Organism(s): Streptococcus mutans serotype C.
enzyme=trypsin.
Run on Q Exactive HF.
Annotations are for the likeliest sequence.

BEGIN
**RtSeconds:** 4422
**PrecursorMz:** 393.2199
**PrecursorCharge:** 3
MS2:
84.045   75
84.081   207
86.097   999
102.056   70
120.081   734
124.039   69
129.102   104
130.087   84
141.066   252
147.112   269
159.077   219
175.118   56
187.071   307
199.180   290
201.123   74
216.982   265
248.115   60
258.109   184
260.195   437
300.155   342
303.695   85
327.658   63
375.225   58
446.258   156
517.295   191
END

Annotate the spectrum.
[(84.05, "E-H2O immonium"), (84.08, "K-NH3 immonium"), (86.10, "L/I immonium"), (102.06, "E immonium"), (120.08, "F immonium"), (129.10, "y1-H2O+"), (130.09, "y1-NH3+"), (147.11, "y1+"), (159.08, "a2+"), (187.07, "b2+"), (258.11, "internal-AAD"), (260.20, "y2+"), (300.16, "b3+"), (375.23, "y3+"), (446.26, "y4+"), (517.30, "y5+")]

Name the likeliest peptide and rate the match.
GELIFTAADIK
Assignment confidence: confident

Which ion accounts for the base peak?
m/z 86.097 is assigned as L/I immonium, that is, the immonium ion of leucine or isoleucine.

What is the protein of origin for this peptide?
Glucosyltransferase-I (gtfB, P08987), residues 769 to 779 (not unique: other genes encoding it, 1).

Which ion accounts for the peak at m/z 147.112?
m/z 147.112 is due to y1+, that is, the last residue (K), charge 1+.

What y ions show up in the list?
y1, y2, y3, y4 and y5.